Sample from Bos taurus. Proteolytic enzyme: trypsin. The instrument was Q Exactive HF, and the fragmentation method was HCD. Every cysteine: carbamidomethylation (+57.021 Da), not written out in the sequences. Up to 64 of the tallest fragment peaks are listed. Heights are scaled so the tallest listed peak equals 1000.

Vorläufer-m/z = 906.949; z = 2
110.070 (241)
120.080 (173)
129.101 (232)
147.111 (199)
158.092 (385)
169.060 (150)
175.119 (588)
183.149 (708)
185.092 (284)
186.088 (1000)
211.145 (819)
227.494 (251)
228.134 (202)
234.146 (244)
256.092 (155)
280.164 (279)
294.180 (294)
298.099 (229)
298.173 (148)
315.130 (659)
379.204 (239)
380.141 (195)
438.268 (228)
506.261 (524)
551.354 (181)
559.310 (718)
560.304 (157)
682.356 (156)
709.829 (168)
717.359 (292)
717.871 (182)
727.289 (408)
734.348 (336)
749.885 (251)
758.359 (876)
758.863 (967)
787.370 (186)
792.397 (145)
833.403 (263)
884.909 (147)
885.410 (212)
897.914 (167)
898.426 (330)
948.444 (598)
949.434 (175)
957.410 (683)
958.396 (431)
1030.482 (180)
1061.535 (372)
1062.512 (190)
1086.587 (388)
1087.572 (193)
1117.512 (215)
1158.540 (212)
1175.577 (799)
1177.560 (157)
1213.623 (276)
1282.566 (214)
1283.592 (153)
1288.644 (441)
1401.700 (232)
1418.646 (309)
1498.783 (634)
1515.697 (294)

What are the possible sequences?
SPLPPGFSPVCDPLDSK, 99%

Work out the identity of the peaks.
[(147.111, "y1"), (234.146, "y2"), (559.310, "y5"), (1030.482, "y9"), (1117.512, "y10"), (1418.646, "y13"), (709.829, "y13^2"), (1515.697, "y14"), (758.359, "y14^2"), (185.092, "b2"), (298.173, "b3"), (129.101, "y1-H2O"), (280.164, "b3-H2O"), (898.426, "parent-NH3^2"), (120.080, "immonium F"), (758.863, "y14^2 M+1")]